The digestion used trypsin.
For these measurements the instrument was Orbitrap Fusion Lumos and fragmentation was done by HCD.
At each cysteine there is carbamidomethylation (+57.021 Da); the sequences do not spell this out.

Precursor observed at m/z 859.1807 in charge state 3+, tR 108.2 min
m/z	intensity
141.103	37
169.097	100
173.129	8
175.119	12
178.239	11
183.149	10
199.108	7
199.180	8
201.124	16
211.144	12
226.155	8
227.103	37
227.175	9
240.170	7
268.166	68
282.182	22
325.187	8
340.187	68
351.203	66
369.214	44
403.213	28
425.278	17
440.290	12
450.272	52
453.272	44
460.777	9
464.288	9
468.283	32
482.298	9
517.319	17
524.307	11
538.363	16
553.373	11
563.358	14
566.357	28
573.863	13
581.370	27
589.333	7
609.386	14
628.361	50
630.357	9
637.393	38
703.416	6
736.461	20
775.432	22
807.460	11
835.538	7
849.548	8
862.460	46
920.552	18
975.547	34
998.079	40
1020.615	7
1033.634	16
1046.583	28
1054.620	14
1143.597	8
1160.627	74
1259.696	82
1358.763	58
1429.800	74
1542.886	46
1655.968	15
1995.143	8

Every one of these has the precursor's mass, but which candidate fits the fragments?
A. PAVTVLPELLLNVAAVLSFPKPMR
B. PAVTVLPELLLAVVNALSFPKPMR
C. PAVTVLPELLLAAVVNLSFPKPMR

PAVTVLPELLLAVVNALSFPKPMR, choice B. Matches (b and y ions) = 20 for A, 25 for B and 21 for C.

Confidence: good
Assigned peaks: a2 141.103; b2 169.097; internal VT-CO 173.129; y1 175.119; internal LP-CO 183.149; internal PE-CO 199.108; internal LL-CO 199.180; internal VT 201.124; internal LP 211.144; internal PK 226.155; internal PE 227.103; internal LL 227.175; a3 240.170; b3 268.166; internal LPE 340.187; b4-H2O 351.203; b4 369.214; y3 403.213; a5 440.290; b5-H2O 450.272; internal LPEL 453.272; b5 468.283; a6 553.373; b6-H2O 563.358; internal PELLL 566.357; b6 581.370; y5 628.361; y11^2 630.357; internal PELLLA 637.393; y6 775.432; b8 807.460; y7 862.460; b9 920.552; y8 975.547; y18^2 998.079; b10 1033.634; y9 1046.583; y19^2 1054.620; y10-NH3 1143.597; y10 1160.627; y11 1259.696; y12 1358.763; y13 1429.800; y14 1542.886; y15 1655.968; y18 1995.143